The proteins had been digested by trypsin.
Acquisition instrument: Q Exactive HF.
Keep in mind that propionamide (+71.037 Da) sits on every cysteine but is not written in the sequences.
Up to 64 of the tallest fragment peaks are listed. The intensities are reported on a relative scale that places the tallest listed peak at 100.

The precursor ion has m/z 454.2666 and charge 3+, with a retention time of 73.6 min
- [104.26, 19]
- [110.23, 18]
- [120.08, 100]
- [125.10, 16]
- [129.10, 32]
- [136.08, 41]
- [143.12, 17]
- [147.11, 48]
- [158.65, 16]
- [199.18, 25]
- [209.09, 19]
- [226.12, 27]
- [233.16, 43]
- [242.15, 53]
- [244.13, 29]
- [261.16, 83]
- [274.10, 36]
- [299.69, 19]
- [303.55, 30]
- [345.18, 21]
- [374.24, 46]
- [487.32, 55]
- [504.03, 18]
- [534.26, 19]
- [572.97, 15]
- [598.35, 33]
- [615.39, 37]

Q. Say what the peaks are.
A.
- 147.11: y1 +K
- 374.24: y3 +IN
- 487.32: y4 +I
- 615.39: y5 +Q
- 261.16: b2 +FL
- 534.26: b5 +TGD
- 129.10: y1-H2O
- 244.13: y2-NH3
- 598.35: y5-NH3
- 233.16: a2
- 242.15: int. IQ
- 274.10: int. TGD
- 120.08: imm(F)

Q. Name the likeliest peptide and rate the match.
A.
1. FLTGDVIQIINK (99%)